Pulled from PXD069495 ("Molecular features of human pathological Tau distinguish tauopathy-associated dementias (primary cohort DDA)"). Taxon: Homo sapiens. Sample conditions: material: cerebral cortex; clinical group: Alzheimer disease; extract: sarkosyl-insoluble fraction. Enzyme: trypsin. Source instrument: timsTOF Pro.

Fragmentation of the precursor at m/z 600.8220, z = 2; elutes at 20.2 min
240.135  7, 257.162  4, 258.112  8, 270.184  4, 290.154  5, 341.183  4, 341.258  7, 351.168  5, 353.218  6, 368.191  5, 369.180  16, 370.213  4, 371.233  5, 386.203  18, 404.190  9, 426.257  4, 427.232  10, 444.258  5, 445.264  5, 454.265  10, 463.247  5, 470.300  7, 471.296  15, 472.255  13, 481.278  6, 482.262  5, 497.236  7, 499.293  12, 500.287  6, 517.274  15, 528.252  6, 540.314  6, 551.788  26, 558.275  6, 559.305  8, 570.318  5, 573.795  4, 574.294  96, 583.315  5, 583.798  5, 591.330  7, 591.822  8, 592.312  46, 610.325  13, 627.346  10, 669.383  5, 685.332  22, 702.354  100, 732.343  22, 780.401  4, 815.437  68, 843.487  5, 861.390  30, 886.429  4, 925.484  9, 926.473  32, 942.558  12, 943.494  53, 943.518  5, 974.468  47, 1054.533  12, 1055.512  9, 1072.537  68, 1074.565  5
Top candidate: KEQLQGLNDR
Estimated probability: 0.99
Alternative assignments: n/a
PTMs: none
Molecular formula: C49H85N17O18
Error: +3.0 ppm
Matched intensity: 68%
Bond coverage: 7 of 9
Cleavage: one end was not made by the enzyme
Order not fixed by the main ion series: N8-R10
Peak annotations:
404.190: y3
517.274: y4
574.294: y5
702.354: y6
815.437: y7
943.494: y8
472.255: y8++
1072.537: y9
386.203: b3
499.293: b4
627.346: b5
685.332: y6-NH3
925.484: y8-H2O
926.473: y8-NH3
463.247: y8-H2O++
1054.533: y9-H2O
1055.512: y9-NH3
240.135: b2-H2O
368.191: b3-H2O
369.180: b3-NH3
481.278: b4-H2O
482.262: b4-NH3
610.325: b5-NH3
471.296: a4
591.822: precursor-H2O++
592.312: precursor-NH3++
427.232: int. QLQG